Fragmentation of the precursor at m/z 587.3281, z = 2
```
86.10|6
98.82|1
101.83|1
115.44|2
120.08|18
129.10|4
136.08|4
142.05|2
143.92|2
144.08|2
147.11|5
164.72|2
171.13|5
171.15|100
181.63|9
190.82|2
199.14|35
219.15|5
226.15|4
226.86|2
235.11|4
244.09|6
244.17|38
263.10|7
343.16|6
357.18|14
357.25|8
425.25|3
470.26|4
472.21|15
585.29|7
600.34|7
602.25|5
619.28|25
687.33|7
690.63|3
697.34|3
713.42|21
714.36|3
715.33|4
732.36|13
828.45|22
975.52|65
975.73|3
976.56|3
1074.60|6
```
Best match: VVFDLNEIPK (prob. 0.99)
Modifications: none | Precursor error: -2.1 ppm | Bond coverage: 8 of 9 | Order not shown by the fragments: N6-E7
Assignments: 147.11 is y1, 244.17 is y2, 357.25 is y3, 600.34 is y5, 713.42 is y6, 828.45 is y7, 975.52 is y8, 1074.60 is y9, 199.14 is b2, 129.10 is y1-18, 226.15 is y2-18, 171.15 is a2, 235.11 is int. FD-28, 244.09 is int. NE, 263.10 is int. FD, 343.16 is int. DLN, 357.18 is int. LNE, 470.26 is int. LNEI, 472.21 is int. DLNE, 86.10 is imm. L/I, 120.08 is imm. F

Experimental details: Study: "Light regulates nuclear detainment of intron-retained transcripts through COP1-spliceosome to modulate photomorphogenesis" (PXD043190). The sample was taken from Arabidopsis thaliana. Protease: trypsin. The peptide ions were fragmented by HCD; the mass spectrometer was Orbitrap Fusion.